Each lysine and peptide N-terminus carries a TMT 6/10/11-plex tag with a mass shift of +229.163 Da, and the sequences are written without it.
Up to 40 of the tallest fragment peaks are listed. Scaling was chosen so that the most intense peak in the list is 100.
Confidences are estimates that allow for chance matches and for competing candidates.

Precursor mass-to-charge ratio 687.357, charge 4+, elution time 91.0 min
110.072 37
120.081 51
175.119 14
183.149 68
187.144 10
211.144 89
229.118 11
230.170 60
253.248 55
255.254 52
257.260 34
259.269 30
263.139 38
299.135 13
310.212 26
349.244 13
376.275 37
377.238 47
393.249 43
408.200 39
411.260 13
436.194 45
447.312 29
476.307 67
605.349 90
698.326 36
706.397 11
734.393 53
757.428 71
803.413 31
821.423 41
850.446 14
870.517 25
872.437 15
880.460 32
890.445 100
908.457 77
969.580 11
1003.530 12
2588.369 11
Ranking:
#1 FVEESSIPLVTIFNNEPSNHPF (confidence 90%)
Mods: only the fixed ones | Theoretical neutral mass: 2745.3853 Da | Share of listed intensity explained: 68% | Protein match: Protein disulfide-isomerase (KIW84_052612, A0A9D4WP68) | Location: 238-259 | Protein's organism: Pisum sativum | Specificity: one end was not made by the enzyme | Residues whose order the peaks leave open: I7-E16, P17-H20, P21-F22
Peak identities: [(110.072, "immonium H"), (120.081, "immonium F"), (183.149, "internal-IP-CO"), (211.144, "internal-IP"), (229.118, "internal-VE"), (230.170, "intact tag"), (263.139, "y2"), (299.135, "internal-PSN"), (310.212, "internal-PLV"), (349.244, "a1"), (377.238, "b1"), (411.260, "internal-SIPL"), (436.194, "internal-PSNH"), (476.307, "b2"), (605.349, "b3"), (698.326, "y6"), (706.397, "a4"), (734.393, "b4"), (803.413, "b5-H2O"), (821.423, "b5"), (880.460, "a6"), (890.445, "b6-H2O"), (908.457, "b6"), (1003.530, "b7-H2O")]

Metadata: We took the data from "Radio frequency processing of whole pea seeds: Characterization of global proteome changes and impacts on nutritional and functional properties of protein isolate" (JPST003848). Sample source (organism): Lathyrus oleraceus subsp. oleraceus. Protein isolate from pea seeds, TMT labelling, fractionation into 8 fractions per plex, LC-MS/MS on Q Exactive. Conditions of this sample: material: seed protein isolate. enzyme=trypsin. Which instrument? Q Exactive.